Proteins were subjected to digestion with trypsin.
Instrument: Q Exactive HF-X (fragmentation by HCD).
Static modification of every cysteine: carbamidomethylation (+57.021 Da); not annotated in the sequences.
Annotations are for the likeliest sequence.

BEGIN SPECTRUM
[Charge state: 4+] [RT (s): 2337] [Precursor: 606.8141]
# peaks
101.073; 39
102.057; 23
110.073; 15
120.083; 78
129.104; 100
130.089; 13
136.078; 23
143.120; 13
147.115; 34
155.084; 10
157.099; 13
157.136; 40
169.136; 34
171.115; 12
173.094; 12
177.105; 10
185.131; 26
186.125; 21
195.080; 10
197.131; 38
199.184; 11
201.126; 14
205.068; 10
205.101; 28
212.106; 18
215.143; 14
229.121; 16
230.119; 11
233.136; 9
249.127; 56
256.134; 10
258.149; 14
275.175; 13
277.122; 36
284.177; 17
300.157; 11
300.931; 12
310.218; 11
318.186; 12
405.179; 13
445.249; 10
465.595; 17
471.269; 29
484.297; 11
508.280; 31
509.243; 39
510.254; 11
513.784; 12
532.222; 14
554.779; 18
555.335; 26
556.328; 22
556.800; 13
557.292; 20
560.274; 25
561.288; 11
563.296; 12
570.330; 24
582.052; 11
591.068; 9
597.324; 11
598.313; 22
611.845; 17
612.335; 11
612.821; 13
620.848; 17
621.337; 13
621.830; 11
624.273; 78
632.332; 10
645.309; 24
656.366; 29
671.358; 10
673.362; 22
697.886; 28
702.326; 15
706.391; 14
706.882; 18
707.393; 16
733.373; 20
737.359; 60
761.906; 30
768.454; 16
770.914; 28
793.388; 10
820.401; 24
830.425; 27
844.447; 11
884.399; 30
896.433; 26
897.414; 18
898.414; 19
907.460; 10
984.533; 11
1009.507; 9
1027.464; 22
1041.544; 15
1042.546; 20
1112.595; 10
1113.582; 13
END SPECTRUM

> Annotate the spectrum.
147.115: y1 +K, 275.175: y2 +Q, 509.243: y4 +SM(+15.99), 624.273: y5 +D, 737.359: y6 +L, 884.399: y7 +M(+15.99), 532.222: b4, 645.309: b5 +L, 702.326: b6 +G, 830.425: b7 +K, 513.784: b9^2 +PV, 570.330: b10^2 +I, 620.848: b11^2 +T, 656.366: b12^2 +A, 706.882: b13^2 +T, 770.914: b14^2 +Q, 844.447: b15^2 +M(+15.99), 563.296: b15^3, 129.104: y1-H2O, 130.089: y1-NH3, 258.149: y2-NH3, 405.179: y3-NH3, 445.249: y4-CH4SO, 560.274: y5-CH4SO, 673.362: y6-CH4SO, 820.401: y7-CH4SO, 611.845: b11-H2O^2, 612.335: b11-NH3^2, 697.886: b13-H2O^2, 761.906: b14-H2O^2, 300.157: internal ELG, 310.218: internal PVI, 101.073: immonium Q, 102.057: immonium E

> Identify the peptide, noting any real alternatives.
KCNELGKPVITATQM(+15.99)LDSM(+15.99)QK
Chance of being right: 99%

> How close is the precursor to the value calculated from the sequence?
Theoretical m/z 606.8037; mass error +17.1 ppm.

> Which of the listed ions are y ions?
y1, y2, y4, y5, y6 and y7.

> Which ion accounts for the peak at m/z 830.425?
m/z 830.425, ion b7, the first 7 residues (KCNELGK), charge 1+.